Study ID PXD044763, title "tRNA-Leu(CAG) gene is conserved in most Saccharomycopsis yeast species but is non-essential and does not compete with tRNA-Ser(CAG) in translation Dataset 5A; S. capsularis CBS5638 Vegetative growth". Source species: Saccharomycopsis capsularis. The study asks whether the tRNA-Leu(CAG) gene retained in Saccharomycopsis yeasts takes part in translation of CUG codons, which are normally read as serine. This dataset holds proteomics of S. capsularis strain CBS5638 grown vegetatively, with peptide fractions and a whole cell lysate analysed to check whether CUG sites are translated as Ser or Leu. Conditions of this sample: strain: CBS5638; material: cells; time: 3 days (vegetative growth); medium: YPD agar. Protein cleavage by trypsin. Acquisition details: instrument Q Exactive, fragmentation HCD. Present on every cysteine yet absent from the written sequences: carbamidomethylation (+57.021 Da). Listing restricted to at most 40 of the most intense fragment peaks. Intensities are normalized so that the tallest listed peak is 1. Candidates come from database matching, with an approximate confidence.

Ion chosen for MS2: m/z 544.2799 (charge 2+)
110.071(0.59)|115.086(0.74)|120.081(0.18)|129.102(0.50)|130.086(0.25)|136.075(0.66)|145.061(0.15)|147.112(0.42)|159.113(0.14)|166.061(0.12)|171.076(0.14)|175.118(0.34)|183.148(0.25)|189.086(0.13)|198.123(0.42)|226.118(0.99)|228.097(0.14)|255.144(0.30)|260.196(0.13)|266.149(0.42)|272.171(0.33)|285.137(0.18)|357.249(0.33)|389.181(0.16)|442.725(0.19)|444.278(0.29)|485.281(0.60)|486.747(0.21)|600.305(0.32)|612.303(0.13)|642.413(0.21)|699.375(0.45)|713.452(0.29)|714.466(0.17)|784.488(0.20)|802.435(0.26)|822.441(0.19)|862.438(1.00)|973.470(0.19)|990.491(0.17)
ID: PQYVDNVPR 99%
Calculated mass: 1086.5458 Da
Explained intensity: 48%
Bonds covered: 7 of 8
Measured neutral mass: 1086.545 Da
Residues whose order the peaks leave open: N6-V7
Assignments:
110.071(0.59) (n/a)|115.086(0.74) (n/a)|120.081(0.18) (n/a)|129.102(0.50) (n/a)|130.086(0.25) (n/a)|136.075(0.66) (imm(Y))|145.061(0.15) (n/a)|147.112(0.42) (n/a)|159.113(0.14) (n/a)|166.061(0.12) (n/a)|171.076(0.14) (n/a)|175.118(0.34) (y1)|183.148(0.25) (n/a)|189.086(0.13) (n/a)|198.123(0.42) (a2)|226.118(0.99) (b2)|228.097(0.14) (n/a)|255.144(0.30) (y2-NH3)|260.196(0.13) (n/a)|266.149(0.42) (n/a)|272.171(0.33) (y2)|285.137(0.18) (n/a)|357.249(0.33) (n/a)|389.181(0.16) (b3)|442.725(0.19) (n/a)|444.278(0.29) (n/a)|485.281(0.60) (y4)|486.747(0.21) (y8-H2O²⁺)|600.305(0.32) (y5)|612.303(0.13) (n/a)|642.413(0.21) (n/a)|699.375(0.45) (y6)|713.452(0.29) (n/a)|714.466(0.17) (n/a)|784.488(0.20) (n/a)|802.435(0.26) (n/a)|822.441(0.19) (n/a)|862.438(1.00) (y7)|973.470(0.19) (y8-NH3)|990.491(0.17) (y8)